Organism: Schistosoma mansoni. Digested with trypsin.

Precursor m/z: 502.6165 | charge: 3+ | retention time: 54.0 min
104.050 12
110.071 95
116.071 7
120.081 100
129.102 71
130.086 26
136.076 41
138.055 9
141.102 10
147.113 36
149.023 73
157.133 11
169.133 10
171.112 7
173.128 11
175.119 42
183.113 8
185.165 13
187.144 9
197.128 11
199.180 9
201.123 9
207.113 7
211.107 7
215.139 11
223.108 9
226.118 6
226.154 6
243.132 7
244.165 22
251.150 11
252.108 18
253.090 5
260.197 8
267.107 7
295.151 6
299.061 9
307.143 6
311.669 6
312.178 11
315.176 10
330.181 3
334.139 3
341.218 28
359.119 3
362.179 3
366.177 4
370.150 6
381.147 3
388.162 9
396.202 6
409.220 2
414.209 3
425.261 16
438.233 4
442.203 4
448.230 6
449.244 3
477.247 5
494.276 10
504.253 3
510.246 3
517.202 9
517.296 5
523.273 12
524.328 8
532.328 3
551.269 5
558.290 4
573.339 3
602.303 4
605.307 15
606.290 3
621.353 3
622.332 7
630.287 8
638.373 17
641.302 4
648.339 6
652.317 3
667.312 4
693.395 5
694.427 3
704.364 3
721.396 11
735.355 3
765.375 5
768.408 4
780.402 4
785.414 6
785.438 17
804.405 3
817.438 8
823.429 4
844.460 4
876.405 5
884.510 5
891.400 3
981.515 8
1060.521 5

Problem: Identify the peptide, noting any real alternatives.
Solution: KLDHQVFNVLHR
Reliability: 0.99
Other candidates: nothing close

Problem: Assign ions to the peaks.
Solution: immonium H = 110.07, immonium F = 120.08, y1 = 175.12, y2-NH3 = 295.15, b5^2 = 311.67, y2 = 312.18, LDH internal = 366.18, y3 = 425.26, b4-NH3 = 477.25, b4 = 494.28, y4 = 524.33, b5-NH3 = 605.31, y5-NH3 = 621.35, b5 = 622.33, y5 = 638.37, b6-NH3 = 704.36, b6 = 721.40, y6-NH3 = 768.41, y6 = 785.44, y7 = 884.51